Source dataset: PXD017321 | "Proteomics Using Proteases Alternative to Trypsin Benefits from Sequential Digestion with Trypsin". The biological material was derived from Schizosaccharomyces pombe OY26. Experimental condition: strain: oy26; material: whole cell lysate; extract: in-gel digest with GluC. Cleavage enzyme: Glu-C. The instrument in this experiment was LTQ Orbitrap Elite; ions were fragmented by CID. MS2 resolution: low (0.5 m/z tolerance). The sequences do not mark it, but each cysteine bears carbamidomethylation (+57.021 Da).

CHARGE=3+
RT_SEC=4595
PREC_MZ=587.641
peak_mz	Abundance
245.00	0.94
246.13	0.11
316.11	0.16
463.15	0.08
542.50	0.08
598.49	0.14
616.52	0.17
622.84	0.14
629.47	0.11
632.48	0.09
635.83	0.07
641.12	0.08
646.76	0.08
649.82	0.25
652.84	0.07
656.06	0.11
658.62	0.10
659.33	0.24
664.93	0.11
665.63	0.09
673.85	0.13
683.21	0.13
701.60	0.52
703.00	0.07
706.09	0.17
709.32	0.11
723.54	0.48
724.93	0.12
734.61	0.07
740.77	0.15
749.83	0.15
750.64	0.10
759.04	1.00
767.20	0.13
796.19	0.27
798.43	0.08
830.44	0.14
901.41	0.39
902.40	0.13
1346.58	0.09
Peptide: AVASSTVPSKEQIFAPE (strong)
Elemental formula: C78H125N19O27 | Monoisotopic mass: 1759.8992 Da | Bond coverage: 7 of 16 | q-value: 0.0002 | From protein: Large ribosomal subunit protein uL30C (rpl701, O60143) | Precursor neutral mass: 1759.901 Da
Peak identities:
- y2+, 245.00
- y3+, 316.11
- y4+, 463.15
- y11++, 622.84
- y12++, 673.85
- y15++, 796.19
- b7+, 616.52
- b13++, 649.82
- b14++, 723.54
- b15++, 759.04
- b15-H2O++, 749.83
- b16-H2O++, 798.43